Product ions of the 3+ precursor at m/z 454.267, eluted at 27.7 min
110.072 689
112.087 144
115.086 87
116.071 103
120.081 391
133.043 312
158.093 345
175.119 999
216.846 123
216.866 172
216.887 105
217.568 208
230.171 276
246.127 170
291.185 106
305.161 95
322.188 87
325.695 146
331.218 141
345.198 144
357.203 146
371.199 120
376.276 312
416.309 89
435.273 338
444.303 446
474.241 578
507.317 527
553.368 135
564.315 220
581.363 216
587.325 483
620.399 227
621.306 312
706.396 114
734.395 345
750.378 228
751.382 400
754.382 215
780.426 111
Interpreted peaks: 110.07 = imm H | 507.32 = y_2+ | 444.30 = b_2+ | 133.04 = imm C(cam) | 376.28 = y_1+ | 230.17 = tag ion | 620.40 = y_3+ | 581.36 = b_3+ | 331.22 = b_1+ | 553.37 = a_3+ | 371.20 = b_4++ | 780.43 = y_4+ | 291.19 = b_3++ | 416.31 = a_2+
First choice: (tmt)-TLHC(cam)LMK(tmt)
Match confidence: confident, 99%
Calculated monoisotopic mass: 1359.7772 Da | Backbone bonds with an ion: 6 of 6 | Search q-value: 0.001 | From protein: Golgi apparatus protein 1 (Glg1, Q62638) | Location: 453-459 | Taxon: Rattus norvegicus | Precursor neutral mass: 1359.779 Da | Order not fixed by the main ion series: none

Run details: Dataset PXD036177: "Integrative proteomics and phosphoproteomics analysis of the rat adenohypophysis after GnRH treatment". The sample was prepared from Rattus norvegicus. Conditions of this sample: material: adenohypophysis; multiplexed conditions: negative control and GnRH (gonadorelin) treated. Protein digestion was performed with trypsin. MS2 spectra: HCD, acquired on Q Exactive HF.